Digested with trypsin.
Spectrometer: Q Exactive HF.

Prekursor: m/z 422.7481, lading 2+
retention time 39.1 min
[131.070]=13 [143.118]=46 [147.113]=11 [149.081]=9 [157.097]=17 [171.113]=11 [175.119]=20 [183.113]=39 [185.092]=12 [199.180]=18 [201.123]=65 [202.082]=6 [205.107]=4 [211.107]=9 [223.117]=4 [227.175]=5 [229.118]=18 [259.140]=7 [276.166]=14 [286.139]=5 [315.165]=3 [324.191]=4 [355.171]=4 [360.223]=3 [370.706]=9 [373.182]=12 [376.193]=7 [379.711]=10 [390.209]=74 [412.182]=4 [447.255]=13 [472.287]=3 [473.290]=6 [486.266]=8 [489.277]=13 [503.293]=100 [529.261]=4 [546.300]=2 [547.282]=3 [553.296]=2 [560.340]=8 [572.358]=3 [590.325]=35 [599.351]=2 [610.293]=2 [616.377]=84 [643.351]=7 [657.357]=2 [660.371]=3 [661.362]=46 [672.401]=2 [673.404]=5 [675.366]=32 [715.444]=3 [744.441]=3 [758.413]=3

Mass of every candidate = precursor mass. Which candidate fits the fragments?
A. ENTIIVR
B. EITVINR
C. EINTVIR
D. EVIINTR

Answer: D

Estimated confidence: 99%
Annotated peaks:
ion	m/z
y4	503.293
y5	616.377
y3	390.209
a2	201.123
y1	175.119
b2	229.118
int. II-CO	199.180
y2	276.166
y3-NH3	373.182
b2-H2O	211.107
y4-NH3	486.266
y2-NH3	259.140
int. II	227.175
b3-H2O	324.191
y6	715.444
y5-NH3	599.351